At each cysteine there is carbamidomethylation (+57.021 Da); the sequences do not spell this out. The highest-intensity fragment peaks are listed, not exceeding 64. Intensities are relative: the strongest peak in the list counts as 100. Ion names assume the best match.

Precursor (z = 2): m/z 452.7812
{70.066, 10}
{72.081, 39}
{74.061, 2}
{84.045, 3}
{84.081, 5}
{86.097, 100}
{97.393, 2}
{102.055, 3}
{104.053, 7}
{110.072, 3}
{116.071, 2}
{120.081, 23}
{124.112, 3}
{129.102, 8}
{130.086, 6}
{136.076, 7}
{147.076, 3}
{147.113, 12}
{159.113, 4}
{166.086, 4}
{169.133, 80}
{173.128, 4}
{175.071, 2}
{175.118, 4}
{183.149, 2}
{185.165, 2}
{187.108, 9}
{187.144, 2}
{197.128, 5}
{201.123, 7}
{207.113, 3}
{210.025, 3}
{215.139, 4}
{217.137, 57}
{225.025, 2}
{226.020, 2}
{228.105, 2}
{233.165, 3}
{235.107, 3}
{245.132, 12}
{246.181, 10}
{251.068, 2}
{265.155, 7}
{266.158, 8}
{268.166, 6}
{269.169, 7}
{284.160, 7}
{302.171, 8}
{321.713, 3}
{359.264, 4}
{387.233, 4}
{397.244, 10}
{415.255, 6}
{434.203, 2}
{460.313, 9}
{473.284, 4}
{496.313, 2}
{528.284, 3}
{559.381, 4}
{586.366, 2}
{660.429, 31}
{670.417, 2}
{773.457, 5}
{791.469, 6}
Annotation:
72.081,immonium V
74.061,immonium T
84.081,immonium K-NH3
86.097,immonium L/I
104.053,immonium M
129.102,y1-H2O
130.086,y1-NH3
147.113,y1
173.128,internal TV-CO
187.144,internal TI-CO
197.128,internal TI-H2O
201.123,internal TV
215.139,internal TI
217.137,a2
245.132,b2
246.181,y2
284.160,internal TVT-H2O
302.171,internal TVT
321.713,y6-H2O²⁺
359.264,y3
387.233,y7-H2O²⁺
415.255,internal TVTI
460.313,y4
528.284,b5-H2O
559.381,y5
660.429,y6
773.457,y7-H2O
791.469,y7
Candidate: LMTVTIVK
Probability correct: 0.99
Next best: nothing close
Modifications: none
Formula: C41H77N9O11S
Theoretical neutral mass: 903.5463 Da
Explained intensity: 61%
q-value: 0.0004
Protein match: Small ribosomal subunit protein uS7 domain-containing protein (PLOB_00020105, A0ABN8RGD2)
Species: Porites lobata
Neutral mass: 903.548 Da
Stretches of unproven order: none

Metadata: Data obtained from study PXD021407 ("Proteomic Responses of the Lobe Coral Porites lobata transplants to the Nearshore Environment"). Sample from Porites lobata. Conditions of this sample: material: coral fragment; extract: host S9 post-mitochondrial protein fraction, tryptic digest. Peptides were generated by digestion with trypsin. The peptide ions were fragmented by HCD; the mass spectrometer was Q Exactive.